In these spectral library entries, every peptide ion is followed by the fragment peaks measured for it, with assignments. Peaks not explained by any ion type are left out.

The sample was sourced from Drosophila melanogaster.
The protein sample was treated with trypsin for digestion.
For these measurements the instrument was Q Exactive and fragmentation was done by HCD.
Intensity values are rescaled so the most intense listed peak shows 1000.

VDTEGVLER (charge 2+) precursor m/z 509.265
102.055 (217) [immonium E]
158.092 (223) [y1-NH3]
175.119 (1000) [y1]
187.107 (214) [a2]
215.102 (323) [b2]
417.246 (241) [y3]
516.318 (206) [y4]
573.335 (890) [y5]
702.367 (258) [y6]
803.426 (431) [y7]
918.445 (230) [y8]
Chance of being right: 99%

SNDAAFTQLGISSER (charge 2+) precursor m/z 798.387
101.071 (109) [immonium Q]
120.081 (312) [immonium F]
159.076 (117) [internal DA-CO]
175.119 (604) [y1]
187.071 (262) [internal DA]
202.082 (564) [b2]
230.077 (212) [internal ND]
230.114 (159) [internal TQ]
258.108 (156) [internal DAA]
300.082 (354) [b3-NH3]
301.114 (176) [internal NDA]
317.109 (1000) [b3]
370.137 (122) [b4-H2O]
371.120 (256) [b4-NH3]
388.145 (258) [b4]
391.193 (175) [y3]
459.185 (114) [b5]
461.198 (134) [y4-NH3]
478.227 (496) [y4]
591.309 (115) [y5]
648.331 (777) [y6]
761.417 (464) [y7]
871.464 (114) [y8-H2O]
872.450 (169) [y8-NH3]
889.481 (416) [y8]
990.524 (992) [y9]
1137.593 (945) [y10]
1208.636 (547) [y11]
Chance of being right: 99%

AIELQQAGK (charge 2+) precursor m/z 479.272
101.071 (122) [immonium Q]
102.055 (47) [immonium E]
129.066 (47) [internal AG]
129.102 (154) [y1-H2O]
130.086 (59) [y1-NH3]
147.113 (90) [y1]
157.134 (1000) [a2]
185.129 (325) [b2]
186.125 (43) [y2-H2O]
204.134 (99) [y2]
242.150 (55) [internal LQ]
257.124 (60) [internal QQ]
275.171 (122) [y3]
353.182 (106) [internal ELQ-H2O]
370.211 (51) [internal LQQ]
371.196 (38) [internal ELQ]
386.203 (103) [y4-NH3]
403.229 (64) [y4]
514.264 (95) [y5-NH3]
531.290 (41) [y5]
644.375 (63) [y6]
773.417 (86) [y7]
Chance of being right: 99%